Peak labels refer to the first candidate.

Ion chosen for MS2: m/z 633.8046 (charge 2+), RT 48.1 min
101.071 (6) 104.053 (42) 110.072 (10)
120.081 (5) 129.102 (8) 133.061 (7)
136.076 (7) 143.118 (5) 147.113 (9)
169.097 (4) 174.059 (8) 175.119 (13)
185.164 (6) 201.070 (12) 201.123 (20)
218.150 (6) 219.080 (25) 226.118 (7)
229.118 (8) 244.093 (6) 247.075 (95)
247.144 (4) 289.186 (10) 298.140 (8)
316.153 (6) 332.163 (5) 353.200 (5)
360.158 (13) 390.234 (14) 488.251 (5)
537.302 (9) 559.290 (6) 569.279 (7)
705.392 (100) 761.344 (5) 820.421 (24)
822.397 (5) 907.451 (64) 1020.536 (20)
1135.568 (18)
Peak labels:
  147.113 y(1)
  218.150 y(2)
  289.186 y(3)
  390.234 y(4)
  537.302 y(5)
  705.392 y(7)
  353.200 y(7)++
  820.421 y(8)
  907.451 y(9)
  1020.536 y(10)
  1135.568 y(11)
  247.075 b(2)
  360.158 b(3)
  129.102 y(1)-H2O
  201.123 y(2)-NH3
  219.080 a(2)
  332.163 a(3)
  169.097 internal PA
  229.118 internal DI
  488.251 internal PAFTA
  559.290 internal PAFTAA
  104.053 imm(M)
  120.081 imm(F)
Proposed sequence: MDISDPAFTAAK
How sure: 0.99
Modified residues: none; Molecular formula: C55H87N13O19S; Calculated monoisotopic mass: 1265.5962 Da; Backbone bonds with an ion: 10 of 11; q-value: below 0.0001; Precursor neutral mass: 1265.595 Da; Residues whose order the peaks leave open: P6-A7

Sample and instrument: Sample source (organism): Paracoccus denitrificans SD1. Experimental condition: material: cells. Proteolytic enzyme: trypsin. Note that the data were acquired on Orbitrap Exploris 480 with HCD fragmentation.